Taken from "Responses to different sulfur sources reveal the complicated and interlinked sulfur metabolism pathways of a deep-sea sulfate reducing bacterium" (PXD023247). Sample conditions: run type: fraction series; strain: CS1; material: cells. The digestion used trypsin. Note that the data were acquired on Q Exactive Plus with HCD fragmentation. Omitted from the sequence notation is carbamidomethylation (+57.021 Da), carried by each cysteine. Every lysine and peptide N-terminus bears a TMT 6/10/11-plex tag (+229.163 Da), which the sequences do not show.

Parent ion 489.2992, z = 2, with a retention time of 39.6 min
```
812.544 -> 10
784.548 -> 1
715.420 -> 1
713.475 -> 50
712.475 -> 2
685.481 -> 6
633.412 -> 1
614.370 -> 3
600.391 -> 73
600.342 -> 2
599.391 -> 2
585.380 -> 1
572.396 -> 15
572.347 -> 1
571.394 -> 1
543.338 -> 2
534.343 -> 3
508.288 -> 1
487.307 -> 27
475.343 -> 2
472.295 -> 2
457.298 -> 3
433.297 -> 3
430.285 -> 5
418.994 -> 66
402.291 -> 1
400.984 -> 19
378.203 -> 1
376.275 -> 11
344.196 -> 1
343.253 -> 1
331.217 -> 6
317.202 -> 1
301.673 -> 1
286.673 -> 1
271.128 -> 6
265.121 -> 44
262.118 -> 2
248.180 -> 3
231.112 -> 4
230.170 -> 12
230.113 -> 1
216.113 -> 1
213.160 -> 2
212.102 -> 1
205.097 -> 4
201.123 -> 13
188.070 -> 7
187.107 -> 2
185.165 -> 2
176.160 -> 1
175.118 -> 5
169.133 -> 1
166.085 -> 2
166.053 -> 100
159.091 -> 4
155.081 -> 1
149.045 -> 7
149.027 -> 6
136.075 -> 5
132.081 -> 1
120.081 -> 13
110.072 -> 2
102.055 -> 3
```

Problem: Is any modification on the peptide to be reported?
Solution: Yes; oxidation on M7.

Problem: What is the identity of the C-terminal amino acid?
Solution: M, methionine.

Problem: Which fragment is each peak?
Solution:
ion	m/z
y1 +M(+15.99)	166.053
y2 +V	265.121
y3 +I	378.203
b1 +T	331.217
b2 +V	430.285
b3 +G	487.307
b4 +I	600.391
b5 +I	713.475
b6 +V	812.544
y1-CH4SO	102.055
y2-CH4SO	201.123
a2	402.291
a4	572.396
a5	685.481
a6	784.548
p-CH4SO(2+)	457.298
int(IV-CO)	185.165
int(IV)	213.160
cleaved tag	230.170

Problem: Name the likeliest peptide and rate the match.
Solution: TVGIIVM(+15.99), probability 0.99